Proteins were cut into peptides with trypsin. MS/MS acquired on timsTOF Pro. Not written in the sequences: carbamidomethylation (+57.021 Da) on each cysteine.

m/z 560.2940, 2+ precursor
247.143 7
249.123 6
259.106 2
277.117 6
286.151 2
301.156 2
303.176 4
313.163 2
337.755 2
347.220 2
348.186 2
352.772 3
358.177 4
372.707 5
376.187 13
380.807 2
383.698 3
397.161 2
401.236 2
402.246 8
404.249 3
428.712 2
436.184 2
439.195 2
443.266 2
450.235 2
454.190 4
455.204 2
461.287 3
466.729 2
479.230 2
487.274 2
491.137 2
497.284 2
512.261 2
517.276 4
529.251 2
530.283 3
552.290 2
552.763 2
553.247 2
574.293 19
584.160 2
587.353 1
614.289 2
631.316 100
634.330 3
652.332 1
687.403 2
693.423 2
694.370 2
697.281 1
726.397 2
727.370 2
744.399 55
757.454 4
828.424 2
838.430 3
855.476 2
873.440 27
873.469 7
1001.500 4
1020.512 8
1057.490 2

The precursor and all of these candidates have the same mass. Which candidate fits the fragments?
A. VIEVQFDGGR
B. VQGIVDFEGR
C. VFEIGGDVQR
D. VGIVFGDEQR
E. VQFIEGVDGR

C
In terms of matched b and y ions, the counts are 1 for A, 1 for B, 11 for C, 2 for D and 1 for E.

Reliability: 99%
Ion assignments: 247.143 b2; 249.123 int(FE-CO); 259.106 int(FE-H2O); 277.117 int(FE); 286.151 y2-NH3; 303.176 y2; 358.177 b3-H2O; 372.707 y7²⁺; 376.187 b3; 402.246 y3; 428.712 y8-NH3²⁺; 517.276 y4; 574.293 y5; 614.289 y6-NH3; 631.316 y6; 726.397 y7-H2O; 727.370 y7-NH3; 744.399 y7; 873.440 y8; 1020.512 y9